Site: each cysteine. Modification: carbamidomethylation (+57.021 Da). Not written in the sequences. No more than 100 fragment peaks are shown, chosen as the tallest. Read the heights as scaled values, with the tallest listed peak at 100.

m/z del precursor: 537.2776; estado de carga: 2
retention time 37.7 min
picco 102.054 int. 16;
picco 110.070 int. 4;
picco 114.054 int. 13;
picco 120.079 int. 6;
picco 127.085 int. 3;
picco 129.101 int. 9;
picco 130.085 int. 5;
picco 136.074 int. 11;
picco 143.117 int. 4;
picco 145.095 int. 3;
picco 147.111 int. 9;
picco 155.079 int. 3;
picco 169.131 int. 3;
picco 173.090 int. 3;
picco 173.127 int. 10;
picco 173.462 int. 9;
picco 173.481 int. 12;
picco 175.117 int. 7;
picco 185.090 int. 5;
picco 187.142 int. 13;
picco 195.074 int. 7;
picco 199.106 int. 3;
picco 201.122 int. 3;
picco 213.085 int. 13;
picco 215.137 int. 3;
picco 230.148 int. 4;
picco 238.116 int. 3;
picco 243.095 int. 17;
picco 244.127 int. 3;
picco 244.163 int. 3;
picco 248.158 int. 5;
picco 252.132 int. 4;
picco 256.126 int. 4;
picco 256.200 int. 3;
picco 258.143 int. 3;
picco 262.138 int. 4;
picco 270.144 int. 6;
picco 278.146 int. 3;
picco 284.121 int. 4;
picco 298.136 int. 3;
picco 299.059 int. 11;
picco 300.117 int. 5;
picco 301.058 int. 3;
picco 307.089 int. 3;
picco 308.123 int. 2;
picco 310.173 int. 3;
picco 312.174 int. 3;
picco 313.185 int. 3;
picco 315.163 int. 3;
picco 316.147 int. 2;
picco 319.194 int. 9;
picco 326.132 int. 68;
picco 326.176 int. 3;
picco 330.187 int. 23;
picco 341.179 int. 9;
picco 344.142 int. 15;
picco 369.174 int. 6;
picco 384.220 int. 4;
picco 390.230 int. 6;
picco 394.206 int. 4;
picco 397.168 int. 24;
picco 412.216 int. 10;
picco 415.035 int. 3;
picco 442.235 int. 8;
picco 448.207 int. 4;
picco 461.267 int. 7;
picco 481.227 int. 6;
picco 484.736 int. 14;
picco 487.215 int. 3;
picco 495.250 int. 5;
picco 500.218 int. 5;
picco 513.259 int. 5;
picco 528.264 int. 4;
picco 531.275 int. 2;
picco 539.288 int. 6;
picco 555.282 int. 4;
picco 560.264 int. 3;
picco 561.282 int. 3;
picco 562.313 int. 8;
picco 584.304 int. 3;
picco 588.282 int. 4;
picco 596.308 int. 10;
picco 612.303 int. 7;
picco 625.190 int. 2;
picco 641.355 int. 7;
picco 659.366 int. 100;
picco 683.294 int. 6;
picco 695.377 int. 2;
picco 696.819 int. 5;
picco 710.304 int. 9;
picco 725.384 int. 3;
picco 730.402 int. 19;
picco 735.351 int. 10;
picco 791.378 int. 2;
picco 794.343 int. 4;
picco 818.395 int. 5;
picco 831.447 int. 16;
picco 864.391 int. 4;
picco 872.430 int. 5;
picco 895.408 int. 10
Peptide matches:
* [Acetyl]-AETAPTAAATK 99%
Modifications: acetylation on the N-terminus
Chemical formula: C45H76N12O18
Theoretical neutral mass: 1072.5401 Da
Precursor mass error: +0.6 ppm
Explained intensity: 56%
Backbone bonds with an ion: 10 of 10
Measured neutral mass: 1072.541 Da
Residues whose order the peaks leave open: none
Fragment annotation:
  102.054 Imm-E
  114.054 b1
  129.101 y1-H2O
  130.085 y1-NH3
  145.095 int TA-CO
  147.111 y1
  155.079 int TA-H2O
  173.090 int TA
  199.106 int PT
  230.148 y2-H2O
  243.095 b2
  244.127 int TAA
  248.158 y2
  252.132 int TAP-H2O
  270.144 int TAP
  315.163 int TAAA
  316.147 a3
  319.194 y3
  326.132 b3-H2O
  330.187 y7²⁺
  341.179 int APTA
  344.142 b3
  390.230 y4
  397.168 b4-H2O
  412.216 int PTAAA
  461.267 y5
  513.259 int PTAAAT
  528.264 p-H2O²⁺
  562.313 y6
  641.355 y7-H2O
  659.366 y7
  730.402 y8
  831.447 y9

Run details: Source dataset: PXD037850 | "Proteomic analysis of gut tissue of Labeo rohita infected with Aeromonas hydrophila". Material from Labeo rohita was analysed. Conditions of this sample: material: intestine tissue; treatment: vehicle (PBS injection); time: 48 hours post infection. The enzyme used for digestion was trypsin. Fragmentation: HCD; instrument: Orbitrap Fusion.